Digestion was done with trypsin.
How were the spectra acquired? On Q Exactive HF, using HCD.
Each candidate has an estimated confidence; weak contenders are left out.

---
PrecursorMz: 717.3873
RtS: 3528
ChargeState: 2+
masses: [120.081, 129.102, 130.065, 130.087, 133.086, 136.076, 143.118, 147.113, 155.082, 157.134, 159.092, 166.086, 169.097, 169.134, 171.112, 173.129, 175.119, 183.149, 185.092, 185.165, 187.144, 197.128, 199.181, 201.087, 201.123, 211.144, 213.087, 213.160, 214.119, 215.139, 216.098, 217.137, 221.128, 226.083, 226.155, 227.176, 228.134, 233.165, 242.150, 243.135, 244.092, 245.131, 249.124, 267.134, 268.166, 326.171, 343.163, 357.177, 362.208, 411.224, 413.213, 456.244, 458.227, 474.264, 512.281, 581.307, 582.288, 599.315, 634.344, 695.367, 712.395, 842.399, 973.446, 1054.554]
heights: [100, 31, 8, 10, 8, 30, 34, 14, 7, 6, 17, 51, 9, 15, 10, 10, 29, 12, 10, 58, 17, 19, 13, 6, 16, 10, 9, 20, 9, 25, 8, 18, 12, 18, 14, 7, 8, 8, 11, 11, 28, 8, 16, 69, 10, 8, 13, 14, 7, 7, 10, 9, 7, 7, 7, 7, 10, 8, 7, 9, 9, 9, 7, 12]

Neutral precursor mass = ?
The m/z less the proton mass (1.00728), all multiplied by 2, is 1432.760 Da.

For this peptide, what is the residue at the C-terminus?
Phenylalanine [F].

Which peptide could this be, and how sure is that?
1. VIGNQSLVNELTF 99%

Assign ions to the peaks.
120.081 is imm F | 267.134 is y2 | 185.165 is a2 | 166.086 is y1 | 213.160 is b2 | 249.124 is y2-H2O | 357.177 is int. NEL | 343.163 is int. VNE | 1054.554 is b10 | 582.288 is b6-NH3 | 413.213 is int. IGNQ | 695.367 is b7-NH3 | 712.395 is b7 | 456.244 is int. LVNE | 599.315 is b6 | 512.281 is b5 | 458.227 is int. NELT | 362.208 is y3-H2O | 581.307 is b6-H2O